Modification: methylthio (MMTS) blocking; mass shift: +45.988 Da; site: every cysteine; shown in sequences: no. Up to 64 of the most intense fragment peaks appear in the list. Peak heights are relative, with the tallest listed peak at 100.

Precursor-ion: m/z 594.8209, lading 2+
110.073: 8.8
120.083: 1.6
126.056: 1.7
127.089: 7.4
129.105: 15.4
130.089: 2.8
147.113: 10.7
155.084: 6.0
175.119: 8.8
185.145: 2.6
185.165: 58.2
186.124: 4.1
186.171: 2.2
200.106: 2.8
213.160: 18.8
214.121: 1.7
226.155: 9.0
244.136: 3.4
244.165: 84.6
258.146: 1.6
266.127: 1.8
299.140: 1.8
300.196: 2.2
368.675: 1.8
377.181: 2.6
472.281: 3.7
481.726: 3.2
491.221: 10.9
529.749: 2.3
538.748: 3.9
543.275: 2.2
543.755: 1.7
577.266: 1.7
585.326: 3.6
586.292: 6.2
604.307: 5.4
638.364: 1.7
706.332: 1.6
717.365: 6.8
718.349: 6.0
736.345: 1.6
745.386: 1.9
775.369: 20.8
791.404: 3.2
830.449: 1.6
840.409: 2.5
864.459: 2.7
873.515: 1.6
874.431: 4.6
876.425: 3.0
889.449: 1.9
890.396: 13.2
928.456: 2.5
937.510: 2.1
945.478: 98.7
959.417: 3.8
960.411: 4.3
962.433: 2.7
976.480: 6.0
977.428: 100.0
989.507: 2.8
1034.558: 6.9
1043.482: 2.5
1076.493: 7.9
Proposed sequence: GPPPRPDLDPK
P(correct): 0.99
PTMs: none; Theoretical neutral mass: 1187.6299 Da; Precursor mass error: -2.2 ppm; Share of listed intensity explained: 39%; Backbone bonds with an ion: 6 of 10; Species: Rattus norvegicus; Neutral mass: 1187.627 Da; Stretches of unproven order: G1-P2, P4-D7
Marked peaks:
110.073: 8.8 "n/a"
120.083: 1.6 "n/a"
126.056: 1.7 "n/a"
127.089: 7.4 "a(2)"
129.105: 15.4 "n/a"
130.089: 2.8 "y(1)-NH3"
147.113: 10.7 "y(1)"
155.084: 6.0 "b(2)"
175.119: 8.8 "n/a"
185.145: 2.6 "n/a"
185.165: 58.2 "n/a"
186.124: 4.1 "n/a"
186.171: 2.2 "n/a"
200.106: 2.8 "n/a"
213.160: 18.8 "n/a"
214.121: 1.7 "n/a"
226.155: 9.0 "y(2)-H2O"
244.136: 3.4 "n/a"
244.165: 84.6 "y(2)"
258.146: 1.6 "n/a"
266.127: 1.8 "n/a"
299.140: 1.8 "n/a"
300.196: 2.2 "n/a"
368.675: 1.8 "n/a"
377.181: 2.6 "n/a"
472.281: 3.7 "y(4)"
481.726: 3.2 "n/a"
491.221: 10.9 "n/a"
529.749: 2.3 "n/a"
538.748: 3.9 "n/a"
543.275: 2.2 "n/a"
543.755: 1.7 "n/a"
577.266: 1.7 "n/a"
585.326: 3.6 "n/a"
586.292: 6.2 "n/a"
604.307: 5.4 "n/a"
638.364: 1.7 "n/a"
706.332: 1.6 "n/a"
717.365: 6.8 "b(7)"
718.349: 6.0 "n/a"
736.345: 1.6 "n/a"
745.386: 1.9 "n/a"
775.369: 20.8 "n/a"
791.404: 3.2 "n/a"
830.449: 1.6 "b(8)"
840.409: 2.5 "n/a"
864.459: 2.7 "n/a"
873.515: 1.6 "n/a"
874.431: 4.6 "n/a"
876.425: 3.0 "n/a"
889.449: 1.9 "n/a"
890.396: 13.2 "n/a"
928.456: 2.5 "b(9)-NH3"
937.510: 2.1 "y(8)"
945.478: 98.7 "b(9)"
959.417: 3.8 "n/a"
960.411: 4.3 "n/a"
962.433: 2.7 "n/a"
976.480: 6.0 "n/a"
977.428: 100.0 "n/a"
989.507: 2.8 "n/a"
1034.558: 6.9 "y(9)"
1043.482: 2.5 "n/a"
1076.493: 7.9 "n/a"

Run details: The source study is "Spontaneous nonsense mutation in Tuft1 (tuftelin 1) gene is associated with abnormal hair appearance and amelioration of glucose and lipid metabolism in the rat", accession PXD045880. The sample material stems from Rattus norvegicus. Recorded for this sample: strain: BXH6 recombinant inbred; material: liver; genotype: Tuft1 nonsense mutant. The peptides result from digestion with trypsin. Instrument = Orbitrap Exploris 480; fragmentation = HCD.